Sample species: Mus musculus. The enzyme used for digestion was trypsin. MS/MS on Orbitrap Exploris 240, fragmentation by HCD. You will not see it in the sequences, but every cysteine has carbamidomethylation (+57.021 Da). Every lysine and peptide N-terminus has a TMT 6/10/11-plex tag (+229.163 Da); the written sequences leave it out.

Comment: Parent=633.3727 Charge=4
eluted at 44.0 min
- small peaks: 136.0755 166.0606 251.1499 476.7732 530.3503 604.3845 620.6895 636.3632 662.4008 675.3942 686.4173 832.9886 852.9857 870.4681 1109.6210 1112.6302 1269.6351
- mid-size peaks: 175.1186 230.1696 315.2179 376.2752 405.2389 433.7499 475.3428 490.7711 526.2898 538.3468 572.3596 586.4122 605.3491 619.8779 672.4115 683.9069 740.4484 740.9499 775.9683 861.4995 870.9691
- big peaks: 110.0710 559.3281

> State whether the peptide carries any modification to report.
Modifications to report: none.

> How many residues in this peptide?
16 residues in total.

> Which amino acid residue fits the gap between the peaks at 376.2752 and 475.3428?
The peaks are 99.0676 apart, matching valine (V) with residue mass 99.0684.

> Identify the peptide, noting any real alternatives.
LTDIHGNALQYNKEVK (secure)

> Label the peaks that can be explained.
m/z 110.0710: Imm-H
m/z 559.3281: b3
m/z 672.4115: b4
m/z 230.1696: cleaved tag
m/z 861.4995: y11(2+)
m/z 376.2752: y1
m/z 490.7711: b7(2+)
m/z 683.9069: y7(2+)
m/z 526.2898: b8(2+)
m/z 619.8779: y6(2+)
m/z 740.9499: y8(2+) 13C
m/z 740.4484: y8(2+)
m/z 775.9683: y9(2+)
m/z 405.2389: b5(2+)
m/z 433.7499: b6(2+)
m/z 475.3428: y2
m/z 538.3468: y5(2+)
m/z 136.0755: Imm-Y
m/z 832.9886: y10(2+)
m/z 675.3942: y7-NH3(2+)
m/z 251.1499: int IH
m/z 604.3845: y3
m/z 852.9857: y11-NH3(2+)

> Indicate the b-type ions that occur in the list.
b3, b4, b5, b6, b7 and b8.